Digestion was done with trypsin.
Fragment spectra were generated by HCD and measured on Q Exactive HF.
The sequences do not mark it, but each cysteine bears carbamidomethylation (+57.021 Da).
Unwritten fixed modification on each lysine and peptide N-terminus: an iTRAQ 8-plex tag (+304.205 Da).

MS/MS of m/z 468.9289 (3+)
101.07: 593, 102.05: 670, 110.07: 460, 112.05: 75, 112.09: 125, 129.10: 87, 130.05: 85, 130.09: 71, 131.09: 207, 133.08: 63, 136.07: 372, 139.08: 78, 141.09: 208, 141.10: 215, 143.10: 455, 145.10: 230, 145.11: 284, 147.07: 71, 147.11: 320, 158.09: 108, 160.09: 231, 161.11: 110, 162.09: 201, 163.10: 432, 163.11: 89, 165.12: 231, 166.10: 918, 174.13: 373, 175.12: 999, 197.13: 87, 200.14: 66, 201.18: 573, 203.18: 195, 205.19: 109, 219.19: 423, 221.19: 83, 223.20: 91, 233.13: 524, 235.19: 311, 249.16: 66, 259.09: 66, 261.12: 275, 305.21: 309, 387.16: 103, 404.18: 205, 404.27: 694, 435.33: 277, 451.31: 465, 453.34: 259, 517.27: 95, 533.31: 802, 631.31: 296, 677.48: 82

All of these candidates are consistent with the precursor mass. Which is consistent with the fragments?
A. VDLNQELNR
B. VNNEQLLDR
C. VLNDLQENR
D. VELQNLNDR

The answer is D. b and y ions that find a matching peak: 2 for A, 2 for B, 2 for C and 6 for D.

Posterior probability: 99%
Annotated peaks:
Imm-Q 101.07
Imm-E 102.05
Imm-R-NH3 112.09
y1-NH3 158.09
y1 175.12
intact tag 305.21
y3-NH3 387.16
y3 404.18
b1 404.27
y4 517.27
b2 533.31
y5 631.31